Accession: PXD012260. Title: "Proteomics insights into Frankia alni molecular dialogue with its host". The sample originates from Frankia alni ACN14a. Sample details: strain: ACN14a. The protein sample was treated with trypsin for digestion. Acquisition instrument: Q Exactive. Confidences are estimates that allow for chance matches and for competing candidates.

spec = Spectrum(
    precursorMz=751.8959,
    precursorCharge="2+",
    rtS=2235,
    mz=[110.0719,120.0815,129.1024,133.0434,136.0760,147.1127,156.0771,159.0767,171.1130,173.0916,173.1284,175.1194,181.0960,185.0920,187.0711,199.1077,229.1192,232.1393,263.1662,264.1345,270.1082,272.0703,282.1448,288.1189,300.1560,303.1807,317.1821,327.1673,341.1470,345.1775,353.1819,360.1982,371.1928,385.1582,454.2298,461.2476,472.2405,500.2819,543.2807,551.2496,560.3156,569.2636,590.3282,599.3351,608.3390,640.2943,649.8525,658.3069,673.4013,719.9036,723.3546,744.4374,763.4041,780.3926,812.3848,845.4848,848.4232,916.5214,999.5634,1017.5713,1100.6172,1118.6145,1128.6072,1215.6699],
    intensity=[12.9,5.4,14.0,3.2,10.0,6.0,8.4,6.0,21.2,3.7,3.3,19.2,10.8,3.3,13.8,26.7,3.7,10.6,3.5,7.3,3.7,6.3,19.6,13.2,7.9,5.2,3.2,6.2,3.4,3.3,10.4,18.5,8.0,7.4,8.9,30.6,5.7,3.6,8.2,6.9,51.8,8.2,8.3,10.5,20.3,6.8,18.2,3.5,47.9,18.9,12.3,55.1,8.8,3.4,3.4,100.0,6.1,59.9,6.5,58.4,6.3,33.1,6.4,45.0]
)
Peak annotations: [(175.1194, "y1 +R"), (232.1393, "y2 +G"), (303.1807, "y3 +A"), (360.1982, "y4 +G"), (461.2476, "y5 +T"), (560.3156, "y6 +V"), (673.4013, "y7 +I"), (744.4374, "y8 +A"), (845.4848, "y9 +T"), (916.5214, "y10 +A"), (1017.5713, "y11 +T"), (1118.6145, "y12 +T"), (1215.6699, "y13 +P"), (608.3390, "y13^2+"), (187.0711, "b2 +AD"), (288.1189, "b3 +T"), (658.3069, "b7"), (999.5634, "y11-18"), (500.2819, "y11-18^2+"), (1100.6172, "y12-18"), (599.3351, "y13-18^2+"), (649.8525, "y14-18^2+"), (270.1082, "b3-18"), (640.2943, "b7-18"), (812.3848, "b9-18"), (159.0767, "a2"), (171.1130, "internal-TP-28"), (173.0916, "internal-TA"), (181.0960, "internal-TP-18"), (199.1077, "internal-TP"), (282.1448, "internal-TPT-18"), (300.1560, "internal-TPT"), (345.1775, "internal-TATA"), (371.1928, "internal-PTTA"), (472.2405, "internal-PTTAT"), (543.2807, "internal-PTTATA")]
Leading candidate: ADTPTTATAIVTGAGR (0.99)
PTMs: none; Mass error: +2.4 ppm; Explained intensity: 79%; Bond coverage: 14 of 15; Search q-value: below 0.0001; Species: Frankia alni; Neutral mass: 1501.777 Da